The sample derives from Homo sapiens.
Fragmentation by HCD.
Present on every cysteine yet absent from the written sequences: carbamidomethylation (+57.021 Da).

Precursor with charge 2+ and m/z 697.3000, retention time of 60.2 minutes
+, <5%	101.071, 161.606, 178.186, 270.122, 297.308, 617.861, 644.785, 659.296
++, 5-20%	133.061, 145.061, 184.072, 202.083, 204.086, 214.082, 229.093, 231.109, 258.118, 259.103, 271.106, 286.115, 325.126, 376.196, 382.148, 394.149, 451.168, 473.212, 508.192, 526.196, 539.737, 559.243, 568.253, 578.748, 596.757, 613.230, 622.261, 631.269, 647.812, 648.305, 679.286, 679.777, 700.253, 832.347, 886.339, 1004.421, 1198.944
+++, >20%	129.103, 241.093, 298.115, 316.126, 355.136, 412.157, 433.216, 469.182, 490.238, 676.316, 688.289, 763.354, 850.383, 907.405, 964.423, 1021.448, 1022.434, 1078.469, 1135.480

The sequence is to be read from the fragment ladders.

With a charge of 2+, the precursor at m/z 697.3000 amounts to 1392.585 Da as a neutral molecule.

From a start of water plus a proton (19.018), the y ions read from the C-terminal end:
y1 133.061: +114.043 = N
y3 376.196: +243.135 = possibly D + K, or R + S (order not shown)
y4 433.216: +57.020 = G
y5 490.238: +57.022 = G
y6 676.316: +186.078 = W
y7 763.354: +87.038 = S
y8 850.383: +87.029 = S
y9 907.405: +57.022 = G
y10 964.423: +57.018 = G
y11 1021.448: +57.025 = G
y12 1078.469: +57.021 = G
y13 1135.480: +57.011 = G
Difference between MH+ and the last y ion: 258.11 = unidentified residues

For the b series, read from the N-terminus and start from a proton (1.007):
b2 145.061: +144.054 = possibly G + S (order not shown)
b3 202.083: +57.022 = G
b4 259.103: +57.020 = G
b5 316.126: +57.023 = G

These steps get as far as {144.054}GGGGGGGSSWGG{243.135}N, leaving the gaps open.

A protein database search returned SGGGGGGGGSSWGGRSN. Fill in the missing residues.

- SG: calculated 144.053, observed 144.054
- RS: calculated 243.133, observed 243.135
The peptide's calculated mass is 1392.577 Da.

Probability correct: 99%
Annotated peaks: 490.238 (y5), 763.354 (y7), 964.423 (y10), 676.316 (y6), 1021.448 (y11), 1078.469 (y12), 907.405 (y9), 850.383 (y8), 355.136 (b6-H2O), 433.216 (y4), 469.182 (b8-H2O), 688.289 (prec-H2O^2), 1135.480 (y13), 316.126 (b5), 412.157 (b7-H2O), 298.115 (b5-H2O), 241.093 (b4-H2O), 259.103 (b4), 202.083 (b3), 526.196 (b9-H2O), 473.212 (y5-NH3), 145.061 (b2), 613.230 (b10-H2O), 539.737 (y12^2), 568.253 (y13^2), 229.093 (int(GGGG)), 184.072 (b3-H2O), 133.061 (y1), 559.243 (y13-H2O^2), 596.757 (y14^2), 578.748 (b15-H2O^2), 1004.421 (y11-NH3), 631.269 (b16^2), 231.109 (a4), 886.339 (b12-H2O), 376.196 (y3), 622.261 (b16-H2O^2), 659.296 (y6-NH3)